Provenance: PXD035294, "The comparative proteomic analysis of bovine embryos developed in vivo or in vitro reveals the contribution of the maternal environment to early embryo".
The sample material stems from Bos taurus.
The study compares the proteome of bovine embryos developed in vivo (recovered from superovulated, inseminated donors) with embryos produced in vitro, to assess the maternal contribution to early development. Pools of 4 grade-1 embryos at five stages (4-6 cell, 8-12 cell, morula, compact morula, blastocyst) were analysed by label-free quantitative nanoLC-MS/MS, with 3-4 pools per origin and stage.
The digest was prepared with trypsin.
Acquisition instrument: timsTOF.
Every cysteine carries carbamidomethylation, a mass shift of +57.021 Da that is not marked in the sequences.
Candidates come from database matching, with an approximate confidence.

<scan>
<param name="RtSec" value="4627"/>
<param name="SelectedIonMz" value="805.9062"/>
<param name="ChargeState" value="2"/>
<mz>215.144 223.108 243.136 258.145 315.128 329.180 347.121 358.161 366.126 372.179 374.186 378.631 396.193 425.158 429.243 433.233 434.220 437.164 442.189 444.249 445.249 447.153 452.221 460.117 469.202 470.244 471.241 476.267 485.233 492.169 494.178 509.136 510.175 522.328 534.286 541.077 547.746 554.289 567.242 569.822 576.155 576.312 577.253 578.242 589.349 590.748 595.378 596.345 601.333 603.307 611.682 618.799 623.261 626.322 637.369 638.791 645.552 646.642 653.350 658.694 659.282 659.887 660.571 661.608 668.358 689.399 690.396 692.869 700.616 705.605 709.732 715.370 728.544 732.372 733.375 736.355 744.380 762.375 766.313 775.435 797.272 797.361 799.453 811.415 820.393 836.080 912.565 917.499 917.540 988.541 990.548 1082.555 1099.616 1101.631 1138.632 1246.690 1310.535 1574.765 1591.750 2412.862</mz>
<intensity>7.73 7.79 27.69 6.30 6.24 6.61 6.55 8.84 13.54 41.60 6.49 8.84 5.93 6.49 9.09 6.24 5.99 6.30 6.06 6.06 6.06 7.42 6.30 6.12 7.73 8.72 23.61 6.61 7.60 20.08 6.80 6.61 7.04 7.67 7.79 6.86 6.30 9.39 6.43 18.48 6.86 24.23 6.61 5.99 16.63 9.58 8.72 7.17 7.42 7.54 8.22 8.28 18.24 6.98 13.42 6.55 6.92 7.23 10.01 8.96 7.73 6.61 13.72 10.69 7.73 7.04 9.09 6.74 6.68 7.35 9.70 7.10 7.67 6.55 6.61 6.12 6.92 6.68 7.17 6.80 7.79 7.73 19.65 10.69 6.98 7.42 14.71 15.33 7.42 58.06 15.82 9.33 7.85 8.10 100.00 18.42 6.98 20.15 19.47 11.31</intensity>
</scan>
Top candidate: YSDGSLALDIFGPQK
Confidence: 0.99
Mods: none; Molecular formula: C73H111N17O24; Monoisotopic mass: 1609.7988 Da; Precursor error: -0.6 ppm; Explained intensity: 18%; Cleavages seen: 7 of 14; Precursor neutral mass: 1609.798 Da
Fragment assignments: 223.11 (a2+), 258.15 (y2-NH3+), 366.13 (b3+), 429.24 (y4+), 492.17 (b5-H2O+), 510.18 (b5+), 576.31 (y5+), 623.26 (b6+), 689.40 (y6+), 715.37 (y14-H2O++), 917.50 (y8+), 988.54 (y9+), 1101.63 (y10+)